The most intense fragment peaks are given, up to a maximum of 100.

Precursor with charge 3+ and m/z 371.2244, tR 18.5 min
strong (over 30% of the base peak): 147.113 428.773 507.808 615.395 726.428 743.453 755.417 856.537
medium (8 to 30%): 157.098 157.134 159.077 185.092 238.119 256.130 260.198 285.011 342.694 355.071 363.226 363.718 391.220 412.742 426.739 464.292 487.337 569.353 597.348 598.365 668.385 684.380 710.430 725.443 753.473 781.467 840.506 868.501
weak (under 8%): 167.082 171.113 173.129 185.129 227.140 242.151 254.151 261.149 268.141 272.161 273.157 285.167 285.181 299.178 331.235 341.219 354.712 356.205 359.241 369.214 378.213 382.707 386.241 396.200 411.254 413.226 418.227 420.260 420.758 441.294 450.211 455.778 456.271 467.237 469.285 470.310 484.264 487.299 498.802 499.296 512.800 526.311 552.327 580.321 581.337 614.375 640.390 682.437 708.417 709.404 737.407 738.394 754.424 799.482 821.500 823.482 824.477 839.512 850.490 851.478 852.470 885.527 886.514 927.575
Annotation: y1 = 147.113; y2 = 260.198; y3 = 331.235; y4 = 487.337; y5 = 615.395; y6 = 743.453; y7 = 856.537; y7++ = 428.773; y8 = 927.575; y8++ = 464.292; y9++ = 507.808; b2 = 185.092; b3 = 256.130; b4 = 369.214; b7++ = 391.220; b8 = 852.470; b8++ = 426.739; y4-NH3 = 470.310; y5-NH3 = 598.365; y6-NH3 = 726.428; y6-NH3++ = 363.718; y7-NH3 = 839.512; y7-NH3++ = 420.260; y8-NH3++ = 455.778; y9-H2O++ = 498.802; y9-NH3++ = 499.296; b2-H2O = 167.082; b3-H2O = 238.119; b7-NH3++ = 382.707; b8-NH3++ = 418.227; a2 = 157.098; a4 = 341.219; a8 = 824.477; internal-AI-CO = 157.134; internal-SA = 159.077; internal-AI = 185.129; internal-IQ = 242.151; internal-SAI-H2O = 254.151; internal-SAI = 272.161; internal-QR = 285.167; internal-QRA = 356.205; internal-QQR = 413.226; internal-QQRA = 484.264; internal-IQQR = 526.311; y7-NH3++ isotope = 420.758
Top candidate: PSAIQQRAIK
Match confidence: 99%
Alternative assignments: none found
Mods: none | Calculated monoisotopic mass: 1110.6509 Da | Bond coverage: 9 of 9 | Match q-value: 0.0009 | Measured neutral mass: 1110.651 Da | Stretches of unproven order: none

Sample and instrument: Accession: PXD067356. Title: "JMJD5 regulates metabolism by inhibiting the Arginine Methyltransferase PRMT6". The study's record names Homo sapiens and Mus musculus. Experimental condition: genotype: JMJD5 catalytically dead mutant. Digest: trypsin. Run on Orbitrap Fusion Lumos, fragmented with HCD.